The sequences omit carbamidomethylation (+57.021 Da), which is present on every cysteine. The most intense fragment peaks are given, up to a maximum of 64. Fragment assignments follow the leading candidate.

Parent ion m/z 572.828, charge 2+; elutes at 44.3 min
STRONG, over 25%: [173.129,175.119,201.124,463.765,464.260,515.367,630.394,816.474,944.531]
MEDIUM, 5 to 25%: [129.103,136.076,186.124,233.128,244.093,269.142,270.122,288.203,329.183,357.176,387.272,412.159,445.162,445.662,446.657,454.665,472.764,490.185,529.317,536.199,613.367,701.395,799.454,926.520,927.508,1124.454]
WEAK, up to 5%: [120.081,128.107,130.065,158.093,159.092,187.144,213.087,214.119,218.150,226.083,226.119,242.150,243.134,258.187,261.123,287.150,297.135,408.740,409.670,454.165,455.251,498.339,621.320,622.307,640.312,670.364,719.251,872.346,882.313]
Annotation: 158.09 [y(1)-NH3]; 159.09 [imm. W]; 173.13 [a(2)]; 175.12 [y(1)]; 201.12 [b(2)]; 242.15 [int LQ]; 258.19 [y(4)++]; 288.20 [y(2)]; 329.18 [b(3)]; 387.27 [y(3)]; 408.74 [y(6)++]; 463.77 [y(7)-H2O++]; 464.26 [y(7)-NH3++]; 498.34 [y(4)-NH3]; 515.37 [y(4)]; 529.32 [y(8)++]; 613.37 [y(5)-NH3]; 630.39 [y(5)]; 799.45 [y(6)-NH3]; 816.47 [y(6)]; 926.52 [y(7)-H2O]; 927.51 [y(7)-NH3]; 944.53 [y(7)]
Possible identities:
1. SLQWDKVLR (prob. 99%)
PTMs: none | Chemical formula: C52H85N15O14 | Theoretical neutral mass: 1143.6400 Da | Intensity explained: 73% | Bonds covered: 8 of 8 | Taxon: Homo sapiens | Order taken from the database: none

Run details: Taxonomy: Homo sapiens. Enzyme: trypsin. These are HCD spectra.